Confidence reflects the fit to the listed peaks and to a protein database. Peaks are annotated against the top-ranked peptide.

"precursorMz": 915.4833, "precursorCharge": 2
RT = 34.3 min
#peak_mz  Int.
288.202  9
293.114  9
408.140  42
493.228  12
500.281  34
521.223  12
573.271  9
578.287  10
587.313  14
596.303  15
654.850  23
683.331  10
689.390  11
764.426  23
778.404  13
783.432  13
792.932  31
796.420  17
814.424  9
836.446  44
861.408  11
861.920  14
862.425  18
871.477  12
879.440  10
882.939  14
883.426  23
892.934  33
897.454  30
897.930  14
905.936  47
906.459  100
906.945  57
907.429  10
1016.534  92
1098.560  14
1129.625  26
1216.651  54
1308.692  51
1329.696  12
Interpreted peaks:
ion	m/z
y2	288.202
y6	689.390
y9	1016.534
y10	1129.625
y11	1216.651
y14^2	764.426
y15^2	792.932
y16^2	836.446
b9	814.424
b7-18	596.303
b8-18	683.331
b9-18	796.420
Top candidate: SASGPTLSLPTEGSKEIR
Estimated confidence: high, 90%
Other possibilities: n/a
Modified residues: none
Monoisotopic mass: 1828.9531 Da
Precursor error: -0.6 ppm
Share of listed intensity explained: 34%
Cleavages seen: 8 of 17
Residues the ladder does not order: S1-A2, P5-L7, P10-E12, G13-E16, I17-R18

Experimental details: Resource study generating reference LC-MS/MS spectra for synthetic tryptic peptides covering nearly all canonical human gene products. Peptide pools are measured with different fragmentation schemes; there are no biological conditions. Recorded for this sample: run type: standard. Fragmentation method: HCD. Material: synthetic peptides.